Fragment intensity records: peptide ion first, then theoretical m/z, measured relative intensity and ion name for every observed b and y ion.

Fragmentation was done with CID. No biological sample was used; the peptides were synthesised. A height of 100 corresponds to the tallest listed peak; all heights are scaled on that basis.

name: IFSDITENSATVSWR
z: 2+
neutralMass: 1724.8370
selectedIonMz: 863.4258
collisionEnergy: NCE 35
mz_array: [361.20, 448.23, 463.22, 547.30, 576.30, 648.35, 677.35, 689.83, 719.38, 733.35, 806.39, 806.88, 920.44, 1007.47, 1049.50, 1078.51, 1150.55, 1179.55, 1263.63, 1278.62, 1378.66, 1465.69, 1551.73]
intensity_array: [15, 100, 13, 21, 23, 40, 23, 4, 28, 15, 57, 32, 38, 13, 23, 11, 62, 9, 11, 30, 4, 9, 6]
annotation: ["y2", "y3", "b4", "y4", "b5", "y5", "b6", "y12++", "y6", "y13++", "b7", "y14++", "b8", "b9", "y9", "b10", "y10", "b11", "y11", "b12", "y12", "y13", "b14"]

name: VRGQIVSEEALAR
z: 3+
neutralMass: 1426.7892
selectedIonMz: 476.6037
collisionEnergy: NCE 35
mz_array: [157.10, 175.12, 215.64, 246.16, 256.18, 277.67, 280.16, 313.20, 327.21, 344.68, 359.24, 370.72, 388.20, 430.28, 435.25, 437.74, 441.26, 494.28, 499.77, 535.29, 554.34, 558.31, 559.32, 586.82, 591.83, 627.35, 653.41, 664.87, 688.36, 740.44, 775.39, 869.48, 874.46]
intensity_array: [3, 17, 4, 40, 3, 8, 4, 63, 87, 14, 67, 18, 85, 72, 52, 27, 25, 5, 67, 56, 50, 5, 57, 7, 52, 36, 50, 6, 19, 12, 100, 4, 3]
annotation: ["b3++", "y1", "y4++", "y2", "b2", "b5++", "y5++", "b3", "b6++", "y6++", "y3", "b7++", "y7++", "y4", "b8++", "y8++", "b4", "y9++", "b9++", "b10++", "b5", "y10++", "y5", "y11++", "b11++", "b12++", "b6", "y12++", "y6", "b7", "y7", "b8", "y8"]

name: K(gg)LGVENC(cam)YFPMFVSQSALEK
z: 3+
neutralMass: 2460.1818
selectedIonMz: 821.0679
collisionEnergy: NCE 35
mz_array: [276.16, 338.19, 356.23, 378.21, 381.70, 389.24, 413.25, 431.24, 458.22, 460.28, 504.77, 512.32, 539.75, 547.31, 570.29, 613.29, 618.82, 641.36, 661.81, 675.37, 692.35, 727.33, 755.40, 762.40, 773.88, 800.87, 850.40, 853.90, 861.47, 893.92, 910.92, 915.44, 957.95, 1001.46, 1008.54, 1036.98, 1053.49, 1078.50, 1093.52, 1110.03, 1139.58, 1158.05, 1225.57, 1236.63, 1383.70, 1453.66, 1546.76, 1600.73]
intensity_array: [4, 1, 3, 1, 2, 13, 4, 3, 3, 10, 5, 7, 10, 11, 5, 27, 100, 7, 5, 15, 35, 12, 17, 58, 11, 28, 22, 5, 29, 15, 7, 8, 16, 17, 25, 12, 5, 18, 9, 25, 10, 11, 42, 52, 8, 1, 1, 1]
annotation: ["y2", "y6++", "b2", "b6++", "y7++", "y3", "b3", "y8++", "b7++", "y4", "y9++", "b4", "b8++", "y5", "y10++", "b9++", "y11++", "b5", "b10++", "y6", "y12++", "b11++", "b6", "y7", "y13++", "b12++", "b13++", "y14++", "y8", "b14++", "y15++", "b7", "b15++", "b16++", "y9", "b17++", "y18++", "b8", "b18++", "y19++", "y10", "b19++", "b9", "y11", "y12", "b11", "y13", "b12"]

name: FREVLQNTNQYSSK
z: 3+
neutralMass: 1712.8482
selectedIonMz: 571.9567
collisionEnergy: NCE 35
mz_array: [234.14, 242.62, 304.18, 321.18, 323.19, 363.67, 387.22, 414.20, 444.24, 471.22, 484.24, 494.76, 532.29, 535.25, 551.79, 591.79, 612.30, 615.81, 645.37, 697.35, 726.34, 740.86, 773.43, 784.38, 827.39, 887.47, 941.43]
intensity_array: [11, 4, 4, 29, 18, 7, 100, 14, 29, 18, 36, 50, 32, 36, 71, 11, 25, 18, 71, 29, 82, 21, 54, 11, 29, 25, 50]
annotation: ["y2", "y4++", "b2", "y3", "b5++", "y6++", "b6++", "y7++", "b7++", "y8++", "y4", "b8++", "b4", "y9++", "b9++", "y10++", "y5", "b10++", "b5", "b11++", "y6", "b12++", "b6", "b13++", "y7", "b7", "y8"]

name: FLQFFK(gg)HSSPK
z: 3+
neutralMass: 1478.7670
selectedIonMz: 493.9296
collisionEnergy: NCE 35
mz_array: [244.17, 261.16, 278.15, 331.20, 389.22, 399.22, 418.23, 463.25, 472.75, 531.78, 536.29, 546.29, 555.29, 575.30, 610.31, 618.81, 666.86, 667.34, 683.36, 944.49]
intensity_array: [3, 25, 2, 3, 7, 5, 5, 2, 13, 4, 2, 61, 6, 4, 100, 5, 18, 18, 6, 1]
annotation: ["y2", "b2", "y5++", "y3", "b3", "y6++", "y4", "b6++", "y7++", "b7++", "b4", "y8++", "y5", "b8++", "y9++", "b9++", "y10++", "b10++", "b5", "y7"]

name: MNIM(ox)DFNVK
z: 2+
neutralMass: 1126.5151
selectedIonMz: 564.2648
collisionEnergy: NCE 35
mz_array: [246.09, 311.66, 359.17, 360.22, 385.18, 498.74, 506.21, 507.29, 621.24, 622.32, 768.31, 769.35, 882.44, 981.42, 996.48]
intensity_array: [69, 3, 23, 25, 4, 88, 20, 100, 16, 57, 12, 88, 90, 23, 25]
annotation: ["b2", "y5++", "b3", "y3", "y6++", "y8++", "b4", "y4", "b5", "y5", "b6", "y6", "y7", "b8", "y8"]